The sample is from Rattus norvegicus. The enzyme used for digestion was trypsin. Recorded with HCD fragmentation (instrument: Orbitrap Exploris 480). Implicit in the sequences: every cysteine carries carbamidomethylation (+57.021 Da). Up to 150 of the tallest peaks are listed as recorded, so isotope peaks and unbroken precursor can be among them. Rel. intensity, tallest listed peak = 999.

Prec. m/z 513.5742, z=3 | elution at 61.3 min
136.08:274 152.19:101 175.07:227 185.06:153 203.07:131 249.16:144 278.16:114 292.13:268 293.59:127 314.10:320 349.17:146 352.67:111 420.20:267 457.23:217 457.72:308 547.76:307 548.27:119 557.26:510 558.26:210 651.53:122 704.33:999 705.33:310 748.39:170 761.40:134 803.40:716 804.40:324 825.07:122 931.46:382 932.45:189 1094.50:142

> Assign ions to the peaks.
y2 (349.17) | y3 (420.20) | y4 (557.26) | y5 (704.33) | y5^2 (352.67) | y6 (803.40) | y7 (931.46) | y8 (1094.50) | y8^2 (547.76) | b2 (203.07) | y7-NH3^2 (457.72) | b2-H2O (185.06) | b3-H2O (314.10) | a2 (175.07) | internal-YQ (292.13) | imm. Y (136.08) | y8^2 iso1 (548.27) | y4 iso1 (558.26) | y5 iso1 (705.33)

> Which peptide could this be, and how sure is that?
DSELYQVFHACR(me) (prob. 90%)

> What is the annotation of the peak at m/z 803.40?
The identity of the m/z 803.40 peak is y6: the last 6 residues (VFHACR), charge 1+.

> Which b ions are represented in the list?
b2.

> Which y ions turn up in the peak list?
y2, y3, y4, y5, y6, y7 and y8.

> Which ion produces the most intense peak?
Peak at m/z 704.33, assigned y5: the last 5 residues (FHACR), charge 1+.